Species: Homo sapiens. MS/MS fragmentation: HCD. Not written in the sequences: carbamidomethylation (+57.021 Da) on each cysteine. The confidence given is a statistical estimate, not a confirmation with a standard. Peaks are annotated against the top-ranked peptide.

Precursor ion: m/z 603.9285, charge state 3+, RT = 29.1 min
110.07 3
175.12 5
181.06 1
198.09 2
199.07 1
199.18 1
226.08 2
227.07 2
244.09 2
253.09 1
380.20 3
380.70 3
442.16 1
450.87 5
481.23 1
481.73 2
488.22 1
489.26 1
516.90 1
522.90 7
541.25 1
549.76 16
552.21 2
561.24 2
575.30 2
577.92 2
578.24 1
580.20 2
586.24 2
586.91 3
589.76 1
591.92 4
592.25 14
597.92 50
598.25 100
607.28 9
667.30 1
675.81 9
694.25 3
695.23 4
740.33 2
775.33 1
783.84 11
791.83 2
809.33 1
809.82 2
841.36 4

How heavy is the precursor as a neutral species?
Computed: 1808.764 Da. Method: (m/z − 1.00728) × 3.

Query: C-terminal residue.
R (arginine).

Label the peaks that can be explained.
- 175.12: y1
- 489.26: y3
- 380.20: y5^2+
- 481.23: y7^2+
- 549.76: y8^2+
- 607.28: y9^2+
- 675.81: y10^2+
- 740.33: y11^2+
- 783.84: y12^2+
- 522.90: y12^3+
- 841.36: y13^2+
- 561.24: y13^3+
- 244.09: b2
- 541.25: y8-NH3^2+
- 667.30: y10-NH3^2+
- 775.33: y12-NH3^2+
- 226.08: b2-H2O
- 227.07: b2-NH3
- 442.16: b4-H2O
- 580.20: b5-NH3
- 694.25: b6-H2O
- 695.23: b6-NH3
- 809.33: b13-H2O^2+
- 809.82: b13-NH3^2+
- 597.92: precursor-H2O^3+
- 598.25: precursor-NH3^3+
- 253.09: int HN[+0.9840]
- 110.07: imm. H
- 481.73: y7^2+ 13C

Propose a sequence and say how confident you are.
QDSEHN[+0.9840]HSDRNWQR
Confidence: secure, 99%